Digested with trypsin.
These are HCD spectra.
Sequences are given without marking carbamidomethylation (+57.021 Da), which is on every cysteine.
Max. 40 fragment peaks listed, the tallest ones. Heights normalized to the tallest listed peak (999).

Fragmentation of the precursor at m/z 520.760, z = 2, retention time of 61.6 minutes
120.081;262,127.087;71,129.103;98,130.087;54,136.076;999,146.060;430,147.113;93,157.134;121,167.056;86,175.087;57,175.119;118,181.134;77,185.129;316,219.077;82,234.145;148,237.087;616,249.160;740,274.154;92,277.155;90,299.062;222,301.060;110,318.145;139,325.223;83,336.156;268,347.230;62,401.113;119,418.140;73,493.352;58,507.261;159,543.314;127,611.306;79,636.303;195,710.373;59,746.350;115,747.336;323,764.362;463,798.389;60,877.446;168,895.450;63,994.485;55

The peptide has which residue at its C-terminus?
Lysine, symbol K.

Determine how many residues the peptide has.
Peptide length = 8 residues.

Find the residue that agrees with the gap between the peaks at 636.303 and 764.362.
Delta = 128.059; match: glutamine (Q) (residue mass 128.059).

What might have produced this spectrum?
- YLQECLSK (99%)

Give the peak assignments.
129.103 = y1-H2O | 130.087 = y1-NH3 | 136.076 = immonium Y | 147.113 = y1 | 234.145 = y2 | 249.160 = a2 | 277.155 = b2 | 347.230 = y3 | 418.140 = QEC internal | 507.261 = y4 | 636.303 = y5 | 746.350 = y6-H2O | 747.336 = y6-NH3 | 764.362 = y6 | 877.446 = y7

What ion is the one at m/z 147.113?
m/z 147.113 is labelled y1, which refers to the last residue (K), charge 1+.

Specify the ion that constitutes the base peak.
The peak at m/z 136.076 is assigned to immonium Y, which represents the immonium ion of tyrosine.

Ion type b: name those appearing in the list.
b2.